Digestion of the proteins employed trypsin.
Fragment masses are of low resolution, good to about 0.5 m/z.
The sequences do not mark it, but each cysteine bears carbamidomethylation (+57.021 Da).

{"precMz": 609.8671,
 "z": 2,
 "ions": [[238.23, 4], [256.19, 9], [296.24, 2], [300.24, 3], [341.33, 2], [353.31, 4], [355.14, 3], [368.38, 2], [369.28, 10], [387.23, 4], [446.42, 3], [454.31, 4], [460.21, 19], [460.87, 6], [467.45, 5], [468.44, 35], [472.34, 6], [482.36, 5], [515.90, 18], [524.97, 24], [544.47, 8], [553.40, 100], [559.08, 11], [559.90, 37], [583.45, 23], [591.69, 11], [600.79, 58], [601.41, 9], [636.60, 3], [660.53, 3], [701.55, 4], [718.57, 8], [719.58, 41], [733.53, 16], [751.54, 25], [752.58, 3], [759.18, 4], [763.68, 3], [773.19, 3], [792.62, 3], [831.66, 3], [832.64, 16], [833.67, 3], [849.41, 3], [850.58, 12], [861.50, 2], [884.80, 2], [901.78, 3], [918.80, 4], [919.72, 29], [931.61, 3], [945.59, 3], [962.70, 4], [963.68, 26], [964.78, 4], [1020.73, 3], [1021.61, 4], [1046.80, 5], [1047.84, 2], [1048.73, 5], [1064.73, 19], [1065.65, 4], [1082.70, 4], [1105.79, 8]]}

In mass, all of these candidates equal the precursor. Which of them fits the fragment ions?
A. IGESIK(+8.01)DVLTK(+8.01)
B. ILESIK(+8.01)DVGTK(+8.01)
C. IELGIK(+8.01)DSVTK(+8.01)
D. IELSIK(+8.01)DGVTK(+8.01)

IGESIK(+8.01)DVLTK(+8.01), choice A.

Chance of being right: 99%
Ion assignments:
| m/z | ion |
|---|---|
| 238.23 | y2-H2O |
| 256.19 | y2 |
| 300.24 | b3 |
| 369.28 | b4-H2O or y3 |
| 387.23 | b4 |
| 468.44 | y4 |
| 472.34 | a5 |
| 482.36 | b5-H2O |
| 515.90 | y9-H2O^2 |
| 524.97 | y9^2 |
| 544.47 | y10-H2O^2 |
| 553.40 | y10^2 |
| 583.45 | y5 |
| 600.79 | p-H2O^2 |
| 636.60 | b6 |
| 701.55 | y6-H2O |
| 719.58 | y6 |
| 733.53 | b7-H2O |
| 751.54 | b7 |
| 752.58 | b7+i |
| 832.64 | y7 |
| 850.58 | b8 |
| 919.72 | y8 |
| 945.59 | b9-H2O |
| 963.68 | b9 |
| 964.78 | b9+i |
| 1046.80 | b10-H2O |
| 1047.84 | b10-H2O+i |
| 1048.73 | y9 |
| 1064.73 | b10 |
| 1065.65 | b10+i |
| 1105.79 | y10 |